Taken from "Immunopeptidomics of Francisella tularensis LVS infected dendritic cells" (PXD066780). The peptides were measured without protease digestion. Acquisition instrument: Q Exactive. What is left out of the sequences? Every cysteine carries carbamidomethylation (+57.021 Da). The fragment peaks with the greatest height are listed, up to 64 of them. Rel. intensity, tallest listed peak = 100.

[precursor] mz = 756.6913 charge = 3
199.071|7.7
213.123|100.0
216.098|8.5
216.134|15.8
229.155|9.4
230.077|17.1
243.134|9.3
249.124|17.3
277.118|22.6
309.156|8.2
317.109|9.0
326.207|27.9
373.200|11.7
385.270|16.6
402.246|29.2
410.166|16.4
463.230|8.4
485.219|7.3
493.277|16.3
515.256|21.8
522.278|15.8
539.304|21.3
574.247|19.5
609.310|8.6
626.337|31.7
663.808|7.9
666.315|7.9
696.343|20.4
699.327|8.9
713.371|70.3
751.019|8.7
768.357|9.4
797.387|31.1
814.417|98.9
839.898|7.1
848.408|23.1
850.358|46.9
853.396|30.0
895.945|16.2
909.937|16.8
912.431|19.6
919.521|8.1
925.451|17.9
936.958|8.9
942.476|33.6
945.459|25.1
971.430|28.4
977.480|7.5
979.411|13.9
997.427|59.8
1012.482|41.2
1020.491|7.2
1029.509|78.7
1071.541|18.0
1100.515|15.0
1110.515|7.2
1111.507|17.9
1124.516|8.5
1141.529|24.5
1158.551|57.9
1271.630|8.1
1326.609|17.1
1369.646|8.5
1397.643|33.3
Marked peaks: 402.25 is y3 +RIN, 539.30 is y4 +H, 626.34 is y5 +S, 713.37 is y6 +S, 814.42 is y7 +T, 942.48 is y8 +Q, 1029.51 is y9 +S, 515.26 is y9++, 1158.55 is y10 +E, 1271.63 is y11 +I, 912.43 is y15++, 230.08 is b2 +DN, 317.11 is b3 +S, 574.25 is b5 +KE, 850.36 is b7 +FE, 997.43 is b8 +F, 1110.52 is b9 +I, 522.28 is y4-NH3, 609.31 is y5-NH3, 696.34 is y6-NH3, 797.39 is y7-NH3, 925.45 is y8-NH3, 463.23 is y8-NH3++, 1012.48 is y9-NH3, 1141.53 is y10-NH3, 979.41 is b8-H2O, 751.02 is prec-NH3+++, 216.10 is int(SQ), 216.13 is int(SK), 243.13 is int(IE), 249.12 is int(EF-CO), 277.12 is int(EF)
Candidate: DNSKEFEFIESQTSSHRIN
Certainty: 99%
Formula: C96H146N28O36; Backbone bonds with an ion: 14 of 18; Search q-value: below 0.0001; Protein match: C-type lectin domain family 7 member A (Clec7a, Q6QLQ4); Protein positions: 158-176